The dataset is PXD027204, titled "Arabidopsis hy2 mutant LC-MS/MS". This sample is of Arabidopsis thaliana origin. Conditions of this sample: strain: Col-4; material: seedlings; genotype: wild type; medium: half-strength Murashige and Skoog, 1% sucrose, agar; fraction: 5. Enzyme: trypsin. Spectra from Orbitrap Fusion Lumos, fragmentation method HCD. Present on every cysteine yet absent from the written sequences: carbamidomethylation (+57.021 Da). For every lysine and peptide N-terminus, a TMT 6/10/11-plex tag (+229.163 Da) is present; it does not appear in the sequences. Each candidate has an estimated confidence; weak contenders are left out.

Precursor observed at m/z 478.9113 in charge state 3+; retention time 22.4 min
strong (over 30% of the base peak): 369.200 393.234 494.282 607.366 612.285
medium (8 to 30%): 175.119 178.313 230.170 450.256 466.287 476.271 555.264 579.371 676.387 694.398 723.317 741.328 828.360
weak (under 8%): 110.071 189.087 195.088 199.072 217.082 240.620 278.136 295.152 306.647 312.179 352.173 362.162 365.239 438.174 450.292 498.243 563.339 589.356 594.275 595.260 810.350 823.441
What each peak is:
y1 +R	175.119
y2 +H	312.179
y3 +G	369.200
y4 +E	498.243
y5 +G	555.264
y5++	278.136
y6 +G	612.285
y6++	306.647
y7 +E	741.328
y8 +S	828.360
b1 +Y	393.234
b2 +T	494.282
b3 +I	607.366
b4 +S	694.398
b5 +E	823.441
y2-NH3	295.152
y3-NH3	352.173
y4-H2O++	240.620
y6-H2O	594.275
y6-NH3	595.260
y7-H2O	723.317
y7-H2O++	362.162
y8-H2O	810.350
b2-H2O	476.271
b3-H2O	589.356
b4-H2O	676.387
a1	365.239
a2	466.287
a3	579.371
internal SE-CO	189.087
internal GH	195.088
internal SE-H2O	199.072
internal SE	217.082
H immonium	110.071
cleaved tag	230.170
Assignment: YTISEGGEGHR (99%)
Modifications: only the fixed ones
Precursor error: +1.3 ppm
Share of listed intensity explained: 94%
Bond coverage: 10 of 10
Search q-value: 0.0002
From protein: Small ribosomal subunit protein RACK1z (RACK1A, O24456)
Residues: 140-150
Organism: Arabidopsis thaliana
Neutral mass: 1433.712 Da
Order not shown by the fragments: none